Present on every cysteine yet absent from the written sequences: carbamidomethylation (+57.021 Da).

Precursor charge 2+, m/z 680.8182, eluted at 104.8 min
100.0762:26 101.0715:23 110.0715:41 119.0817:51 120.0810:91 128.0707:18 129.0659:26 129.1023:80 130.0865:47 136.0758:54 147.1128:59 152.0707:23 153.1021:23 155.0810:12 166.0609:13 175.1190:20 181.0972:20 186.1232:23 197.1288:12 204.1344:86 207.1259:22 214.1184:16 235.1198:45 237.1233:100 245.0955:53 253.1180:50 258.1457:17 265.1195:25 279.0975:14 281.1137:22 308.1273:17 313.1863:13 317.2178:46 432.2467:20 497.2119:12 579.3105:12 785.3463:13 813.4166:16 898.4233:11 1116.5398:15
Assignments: y1 (147.1128), y6 (785.3463), y9 (1116.5398), b2 (245.0955), y1-H2O (129.1023), y1-NH3 (130.0865), b2-CH4SO (181.0972), imm. F (120.0810), imm. Y (136.0758)
Assignment: PM[Oxidation]FAIYTN[Deamidated]VCK
Estimated confidence: 0.50
Other possibilities: something else (prob. 0.50)

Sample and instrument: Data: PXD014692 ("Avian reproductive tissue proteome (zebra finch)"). The sample was prepared from Taeniopygia guttata. Conditions of this sample: run type: fraction series; extract: RIPA buffer protein extract, SDS-PAGE in-gel tryptic digest. For digestion, trypsin was used. Mass spectrometer Q Exactive, fragmentation HCD.